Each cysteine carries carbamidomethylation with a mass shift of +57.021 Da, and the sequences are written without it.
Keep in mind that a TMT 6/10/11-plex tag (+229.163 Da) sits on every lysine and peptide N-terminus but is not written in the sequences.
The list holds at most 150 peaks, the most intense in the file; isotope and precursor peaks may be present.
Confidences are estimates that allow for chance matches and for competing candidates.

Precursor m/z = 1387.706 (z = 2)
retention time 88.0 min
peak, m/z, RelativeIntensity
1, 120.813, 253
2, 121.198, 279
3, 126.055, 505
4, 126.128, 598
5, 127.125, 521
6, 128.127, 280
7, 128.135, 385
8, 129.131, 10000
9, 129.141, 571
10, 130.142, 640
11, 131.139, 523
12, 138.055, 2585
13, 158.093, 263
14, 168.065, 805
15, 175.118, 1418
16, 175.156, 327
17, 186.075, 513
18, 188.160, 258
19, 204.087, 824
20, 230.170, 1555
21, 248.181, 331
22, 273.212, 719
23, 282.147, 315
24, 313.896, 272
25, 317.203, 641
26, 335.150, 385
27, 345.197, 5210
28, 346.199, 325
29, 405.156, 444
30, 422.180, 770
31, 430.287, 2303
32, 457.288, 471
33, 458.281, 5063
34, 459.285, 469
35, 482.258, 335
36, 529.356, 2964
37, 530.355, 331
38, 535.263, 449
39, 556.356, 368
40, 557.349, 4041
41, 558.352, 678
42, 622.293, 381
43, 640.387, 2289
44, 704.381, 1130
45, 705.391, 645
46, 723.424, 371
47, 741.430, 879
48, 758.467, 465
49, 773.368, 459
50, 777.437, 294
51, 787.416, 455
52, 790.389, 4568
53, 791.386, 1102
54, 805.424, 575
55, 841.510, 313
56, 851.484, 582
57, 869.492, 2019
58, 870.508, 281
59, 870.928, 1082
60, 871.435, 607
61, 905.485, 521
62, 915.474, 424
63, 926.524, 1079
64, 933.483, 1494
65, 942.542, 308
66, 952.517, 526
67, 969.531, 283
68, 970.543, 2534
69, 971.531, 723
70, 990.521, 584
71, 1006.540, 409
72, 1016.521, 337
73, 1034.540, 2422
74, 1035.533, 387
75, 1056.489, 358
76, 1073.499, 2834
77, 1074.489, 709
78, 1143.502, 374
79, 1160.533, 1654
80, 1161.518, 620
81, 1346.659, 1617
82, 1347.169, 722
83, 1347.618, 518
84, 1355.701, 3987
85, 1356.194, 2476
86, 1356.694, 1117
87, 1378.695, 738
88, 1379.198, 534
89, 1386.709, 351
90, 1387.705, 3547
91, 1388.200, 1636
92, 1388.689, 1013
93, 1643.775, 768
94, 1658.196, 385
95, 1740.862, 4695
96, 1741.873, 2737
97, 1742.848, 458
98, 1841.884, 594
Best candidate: DIVMTQTPLSLSVSPGEPASISCR
Reliability: 90%
PTMs: only the fixed ones
Theoretical neutral mass: 2773.4193 Da
Explained intensity: 52%
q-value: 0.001
Fragment assignments:
175.118  y1 +R
335.150  y2 +C
422.180  y3 +S
535.263  y4 +I
622.293  y5 +S
790.389  y7 +PA
1073.499  y10 +PGE
1160.533  y11 +S
345.197  b1 +D
458.281  b2 +I
557.349  b3 +V
158.093  y1-NH3
405.156  y3-NH3
773.368  y7-NH3
1056.489  y10-NH3
1143.502  y11-NH3
317.203  a1
430.287  a2
529.356  a3
1378.695  precursor-H2O^2
1387.705  precursor^2
230.170  intact tag
126.128  reporter
127.125  reporter
128.127  reporter
128.135  reporter
129.131  reporter
129.141  reporter
130.142  reporter
131.139  reporter
346.199  b1 iso1
459.285  b2 iso1
530.355  a3 iso1
558.352  b3 iso1
791.386  y7 iso1
1379.198  precursor-H2O^2 iso1
1388.200  precursor^2 iso1
1388.689  precursor^2 iso2

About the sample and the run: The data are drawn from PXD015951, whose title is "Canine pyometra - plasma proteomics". Organism of origin: Canis lupus familiaris. Experimental condition: material: blood plasma. The digest was prepared with trypsin. Acquired on Q Exactive Plus.